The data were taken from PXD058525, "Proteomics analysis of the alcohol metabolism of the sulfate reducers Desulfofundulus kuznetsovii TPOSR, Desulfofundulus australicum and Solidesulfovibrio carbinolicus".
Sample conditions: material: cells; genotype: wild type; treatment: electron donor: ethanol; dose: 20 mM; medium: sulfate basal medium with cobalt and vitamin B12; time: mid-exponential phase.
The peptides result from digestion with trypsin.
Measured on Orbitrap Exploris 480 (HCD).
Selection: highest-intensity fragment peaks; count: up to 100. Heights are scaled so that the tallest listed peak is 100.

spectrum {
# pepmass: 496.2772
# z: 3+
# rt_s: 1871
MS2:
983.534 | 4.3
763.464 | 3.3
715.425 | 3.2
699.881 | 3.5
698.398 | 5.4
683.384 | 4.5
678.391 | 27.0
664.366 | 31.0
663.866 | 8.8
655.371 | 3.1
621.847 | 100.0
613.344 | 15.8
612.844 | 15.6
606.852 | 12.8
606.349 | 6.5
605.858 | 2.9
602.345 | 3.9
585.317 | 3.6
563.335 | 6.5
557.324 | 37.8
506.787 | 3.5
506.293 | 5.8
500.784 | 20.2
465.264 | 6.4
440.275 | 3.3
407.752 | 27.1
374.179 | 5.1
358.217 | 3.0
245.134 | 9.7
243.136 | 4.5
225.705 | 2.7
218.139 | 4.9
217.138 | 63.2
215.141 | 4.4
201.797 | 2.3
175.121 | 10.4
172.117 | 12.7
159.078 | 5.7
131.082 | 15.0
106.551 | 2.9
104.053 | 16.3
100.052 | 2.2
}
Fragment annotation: 175.121 [y1 +R], 602.345 [y5], 715.425 [y6 +L], 358.217 [y6^2+], 407.752 [y7^2+ +V], 465.264 [y8^2+ +D], 500.784 [y9^2+ +A], 557.324 [y10^2+ +L], 621.847 [y11^2+ +E], 678.391 [y12^2+ +I], 245.134 [b2 +MI], 374.179 [b3 +E], 585.317 [y5-NH3], 698.398 [y6-NH3], 983.534 [y9-NH3], 612.844 [y11-H2O^2+], 217.138 [a2], 215.141 [IE-CO internal], 243.136 [IE internal], 104.053 [imm. M], 218.139 [a2 isotope], 613.344 [y11-H2O^2+ isotope]
Peptide: MIELADVLAARER
Match confidence: confident, 99%
Modified residues: none | Molecular formula: C63H111N19O20S | Precursor error: +8.3 ppm | Explained intensity: 74% | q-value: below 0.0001 | Protein match: Threonine ammonia-lyase (C3Y92_17470, A0A4P6HPA5) | Location: 1-13 | Neutral mass: 1485.810 Da